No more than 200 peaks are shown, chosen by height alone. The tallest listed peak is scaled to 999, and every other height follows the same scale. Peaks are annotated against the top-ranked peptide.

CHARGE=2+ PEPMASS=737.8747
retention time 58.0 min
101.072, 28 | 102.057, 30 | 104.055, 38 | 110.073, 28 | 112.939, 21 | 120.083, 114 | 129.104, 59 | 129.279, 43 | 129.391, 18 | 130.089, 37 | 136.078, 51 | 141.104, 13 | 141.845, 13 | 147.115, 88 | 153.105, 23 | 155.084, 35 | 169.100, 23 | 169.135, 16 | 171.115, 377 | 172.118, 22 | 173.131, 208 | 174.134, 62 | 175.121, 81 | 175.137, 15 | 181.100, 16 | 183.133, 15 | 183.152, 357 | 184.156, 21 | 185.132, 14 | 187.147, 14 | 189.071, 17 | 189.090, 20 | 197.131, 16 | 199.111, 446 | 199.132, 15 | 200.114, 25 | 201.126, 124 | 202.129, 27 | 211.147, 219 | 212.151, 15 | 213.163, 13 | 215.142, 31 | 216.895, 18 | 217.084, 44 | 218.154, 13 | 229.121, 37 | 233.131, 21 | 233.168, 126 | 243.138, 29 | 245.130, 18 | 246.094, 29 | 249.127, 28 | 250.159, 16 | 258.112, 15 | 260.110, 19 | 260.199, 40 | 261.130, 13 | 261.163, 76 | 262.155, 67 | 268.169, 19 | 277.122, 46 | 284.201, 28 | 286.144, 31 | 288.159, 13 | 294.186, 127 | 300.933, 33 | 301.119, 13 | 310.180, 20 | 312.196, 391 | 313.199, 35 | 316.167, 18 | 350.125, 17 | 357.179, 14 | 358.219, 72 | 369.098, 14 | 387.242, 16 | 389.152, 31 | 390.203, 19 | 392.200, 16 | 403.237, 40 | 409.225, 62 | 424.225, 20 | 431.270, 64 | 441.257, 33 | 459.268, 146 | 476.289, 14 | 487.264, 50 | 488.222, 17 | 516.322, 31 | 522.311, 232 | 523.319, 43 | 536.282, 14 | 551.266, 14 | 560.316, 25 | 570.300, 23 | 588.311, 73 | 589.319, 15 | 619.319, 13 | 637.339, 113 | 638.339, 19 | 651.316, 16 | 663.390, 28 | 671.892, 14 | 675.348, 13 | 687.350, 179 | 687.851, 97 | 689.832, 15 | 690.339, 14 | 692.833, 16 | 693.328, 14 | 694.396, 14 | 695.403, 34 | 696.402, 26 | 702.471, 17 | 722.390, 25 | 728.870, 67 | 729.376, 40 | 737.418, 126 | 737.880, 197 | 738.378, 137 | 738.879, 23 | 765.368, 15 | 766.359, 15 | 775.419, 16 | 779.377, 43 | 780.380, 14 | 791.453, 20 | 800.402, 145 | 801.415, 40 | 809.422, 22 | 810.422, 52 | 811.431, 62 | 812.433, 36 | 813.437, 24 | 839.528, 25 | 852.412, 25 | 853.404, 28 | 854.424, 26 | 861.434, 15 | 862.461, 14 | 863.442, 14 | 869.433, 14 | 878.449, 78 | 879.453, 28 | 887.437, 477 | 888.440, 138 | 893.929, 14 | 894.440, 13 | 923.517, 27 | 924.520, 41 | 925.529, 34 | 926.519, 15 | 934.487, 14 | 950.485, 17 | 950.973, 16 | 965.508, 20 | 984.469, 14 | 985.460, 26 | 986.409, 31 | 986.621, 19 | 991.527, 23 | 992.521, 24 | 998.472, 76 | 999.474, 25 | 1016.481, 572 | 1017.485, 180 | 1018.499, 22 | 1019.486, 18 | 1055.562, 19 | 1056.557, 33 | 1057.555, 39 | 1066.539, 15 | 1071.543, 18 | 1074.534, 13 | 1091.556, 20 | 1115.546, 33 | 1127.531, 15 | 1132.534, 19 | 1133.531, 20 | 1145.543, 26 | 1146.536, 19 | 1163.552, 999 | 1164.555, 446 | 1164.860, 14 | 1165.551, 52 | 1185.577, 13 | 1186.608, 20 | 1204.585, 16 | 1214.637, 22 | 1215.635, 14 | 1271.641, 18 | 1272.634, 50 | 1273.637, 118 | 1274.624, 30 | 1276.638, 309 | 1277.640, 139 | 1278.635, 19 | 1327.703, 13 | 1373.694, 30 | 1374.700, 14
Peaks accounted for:
1163.55	y_9
1016.48	y_8
887.44	y_7
1164.56	y_9+i
199.11	b_2
312.20	b_3
171.12	a_2
183.15	int PI-28
1276.64	y_10
522.31	y_4
211.15	int PI
1017.49	y_8+i
687.35	y_11^2
459.27	b_4
800.40	y_6
1277.64	y_10+i
888.44	y_7+i
294.19	b_3-18
233.17	int IF-28
201.13	int DL-28
120.08	imm(F)
637.34	y_5
687.85	y_11^2+i
175.12	y_1
261.16	int IF
998.47	y_8-18
588.31	b_5
358.22	int PIF
728.87	p-18^2
262.16	y_2
431.27	a_4
409.23	y_3
1165.55	y_9+2i
136.08	imm(Y)
487.26	int PIFE
277.12	int FE
217.08	int ES
523.32	y_4+i
729.38	p-18^2+i
229.12	int DL
313.20	b_3+i
441.26	b_4-18
1373.69	y_11
102.06	imm(E)
249.13	int FE-28
284.20	a_3
202.13	int DL-28+i
1145.54	y_9-18
999.47	y_8-18+i
200.11	b_2+i
560.32	a_5
570.30	b_5-18
172.12	a_2+i
184.16	int PI-28+i
189.09	int ES-28
638.34	y_5+i
1278.64	y_10+2i
245.13	y_2-17
181.10	b_2-18
392.20	y_3-17
589.32	b_5+i
212.15	int PI+i
1374.70	y_11+i
869.43	y_7-18
675.35	b_6
Leading candidate: TPIFESYDLFSR
Estimated probability: 99%
Modifications: none; Elemental formula: C69H99N15O21; Error: +14.1 ppm; Share of listed intensity explained: 68%; Bonds covered: 11 of 11; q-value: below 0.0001; Protein match: Histidine--tRNA ligase (hisS, A0AAW8RCM8); Organism: Carnobacterium divergens; Neutral mass: 1473.735 Da; Residues the ladder does not order: none

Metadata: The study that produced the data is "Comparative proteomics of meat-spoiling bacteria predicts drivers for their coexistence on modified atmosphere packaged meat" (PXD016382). Conditions of this sample: material: bacterial cells; medium: meat simulation medium; time: exponential growth phase. The protein sample was treated with trypsin for digestion. Data were collected with HCD fragmentation on Q Exactive HF-X.